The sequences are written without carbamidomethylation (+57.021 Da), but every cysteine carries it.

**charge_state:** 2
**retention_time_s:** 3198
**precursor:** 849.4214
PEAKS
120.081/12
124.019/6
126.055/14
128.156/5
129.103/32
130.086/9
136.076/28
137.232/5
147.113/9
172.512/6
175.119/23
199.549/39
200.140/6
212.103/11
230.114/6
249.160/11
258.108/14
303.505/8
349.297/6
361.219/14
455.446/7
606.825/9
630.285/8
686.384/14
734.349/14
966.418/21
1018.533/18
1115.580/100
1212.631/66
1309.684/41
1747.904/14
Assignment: QEMPPPGGFAPIDVSR
Chance of being right: 99%
Calculated mass: 1696.8243 Da | Error: +2.3 ppm | Intensity explained: 57% | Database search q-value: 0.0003 | From protein: NADH dehydrogenase [ubiquinone] 1 alpha subcomplex subunit 13 (G4LXG8) | Organism: Schistosoma mansoni | Neutral mass: 1696.828 Da | Stretches of unproven order: Q1-E2, G7-A10, P11-D13, V14-S15
Peak assignments: {"imm. F": 120.081, "y1": 175.119, "internal PGG": 212.103, "a2": 230.114, "b2": 258.108, "y3": 361.219, "y12++": 606.825, "y6": 686.384, "y10": 1018.533, "y11": 1115.580, "y12": 1212.631, "y13": 1309.684}

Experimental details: Organism: Schistosoma mansoni. Sample details: material: esophageal fragment; time: adult, 45 days after mouse infection. The peptides result from digestion with trypsin.